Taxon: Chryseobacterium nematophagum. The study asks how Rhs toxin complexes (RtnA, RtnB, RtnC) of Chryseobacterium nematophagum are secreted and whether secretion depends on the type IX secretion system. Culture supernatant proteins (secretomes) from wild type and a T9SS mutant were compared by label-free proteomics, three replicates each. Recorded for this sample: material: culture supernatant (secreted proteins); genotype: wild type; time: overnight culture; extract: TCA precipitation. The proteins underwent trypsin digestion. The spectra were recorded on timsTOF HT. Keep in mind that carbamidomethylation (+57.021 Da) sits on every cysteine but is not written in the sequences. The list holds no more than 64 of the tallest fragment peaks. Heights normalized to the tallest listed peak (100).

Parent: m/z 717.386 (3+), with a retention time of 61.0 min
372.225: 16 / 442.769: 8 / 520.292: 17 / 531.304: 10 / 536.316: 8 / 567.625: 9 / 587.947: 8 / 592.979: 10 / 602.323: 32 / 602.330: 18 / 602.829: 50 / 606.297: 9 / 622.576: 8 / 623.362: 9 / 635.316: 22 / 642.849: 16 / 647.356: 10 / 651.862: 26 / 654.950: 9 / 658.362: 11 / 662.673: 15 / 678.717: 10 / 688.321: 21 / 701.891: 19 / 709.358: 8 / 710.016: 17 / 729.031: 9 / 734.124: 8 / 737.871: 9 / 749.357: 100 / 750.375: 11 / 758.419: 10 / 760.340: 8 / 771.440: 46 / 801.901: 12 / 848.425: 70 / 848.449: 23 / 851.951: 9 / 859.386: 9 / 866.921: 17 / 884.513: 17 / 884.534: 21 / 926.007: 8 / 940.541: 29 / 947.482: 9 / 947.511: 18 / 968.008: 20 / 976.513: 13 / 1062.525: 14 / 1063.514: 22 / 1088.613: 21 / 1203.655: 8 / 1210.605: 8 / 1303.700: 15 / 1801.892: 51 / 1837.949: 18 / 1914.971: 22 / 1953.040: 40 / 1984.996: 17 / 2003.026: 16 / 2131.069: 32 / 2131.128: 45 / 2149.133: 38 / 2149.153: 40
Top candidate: TPPKYAIIGFDVVNDMLTR
Chance of being right: 99%
Lower-ranked matches: none
PTMs: none; Formula: C98H156N24O28S; Calculated monoisotopic mass: 2149.1242 Da; Intensity explained: 40%; Bonds covered: 10 of 18; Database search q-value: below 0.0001
Marked peaks:
y6	749.357
y7	848.425
b7	771.440
b11++	602.323
b12++	651.862
y5	635.316
b10	1088.613
b8	884.534
y17-NH3++	968.008
y16-NH3	1837.949
y8	947.511
y4	520.292
y3-NH3	372.225
b12-H2O++	642.849
y9	1062.525
y17++	976.513
b6	658.362
b14++	758.419
b11	1203.655
b8++	442.769